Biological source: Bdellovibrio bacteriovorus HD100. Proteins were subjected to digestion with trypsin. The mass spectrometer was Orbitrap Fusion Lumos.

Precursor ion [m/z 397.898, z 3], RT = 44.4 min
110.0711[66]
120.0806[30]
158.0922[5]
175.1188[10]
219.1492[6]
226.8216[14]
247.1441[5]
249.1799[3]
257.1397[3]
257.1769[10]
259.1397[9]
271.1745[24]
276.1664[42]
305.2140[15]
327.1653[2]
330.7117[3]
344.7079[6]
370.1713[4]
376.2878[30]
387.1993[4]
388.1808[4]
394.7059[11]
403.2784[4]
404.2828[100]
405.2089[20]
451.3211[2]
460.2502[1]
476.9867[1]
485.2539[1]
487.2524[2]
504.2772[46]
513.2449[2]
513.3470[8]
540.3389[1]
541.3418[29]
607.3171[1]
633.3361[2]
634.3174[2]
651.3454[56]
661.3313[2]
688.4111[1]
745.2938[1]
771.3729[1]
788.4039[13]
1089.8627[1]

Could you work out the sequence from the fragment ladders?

Precursor m/z 397.898, charge 3+, neutral mass 1190.672 Da.

With water plus a proton (19.018) as the starting point, the y ladder from the C-terminus reads:
y1 175.1188: +156.1010 = R
y2 276.1664: +101.0476 = T
y3 405.2089: +129.0425 = E
y4 504.2772: +99.0683 = V
y5 651.3454: +147.0682 = F
y6 788.4039: +137.0585 = H
The last y ion falls 403.28 short of MH+, which corresponds to V with the terminal +304.21

The b ladder begins at 1.007 (a proton) and is read from the N-terminus:
b1 404.2828: +403.2755 = V with the terminal +304.21
b2 541.3418: +137.0590 = H
b3 688.4111: +147.0693 = F

So the match is (tmtpro)-VHFVETR, and its mass works out to 1190.673 Da.

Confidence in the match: 0.99
Peak annotations:
110.0711 → H immonium
120.0806 → F immonium
158.0922 → y_1-NH3
175.1188 → y_1
219.1492 → int(FV-CO)
247.1441 → int(FV)
259.1397 → y_2-NH3
271.1745 → b_2++
276.1664 → y_2
305.2140 → whole tag
344.7079 → b_3++
376.2878 → a_1
387.1993 → y_3-H2O
388.1808 → y_3-NH3
394.7059 → y_6++
404.2828 → b_1
405.2089 → y_3
487.2524 → y_4-NH3
504.2772 → y_4
513.2449 → int(HFVE)
513.3470 → a_2
541.3418 → b_2
633.3361 → y_5-H2O
634.3174 → y_5-NH3
651.3454 → y_5
688.4111 → b_3
771.3729 → y_6-NH3
788.4039 → y_6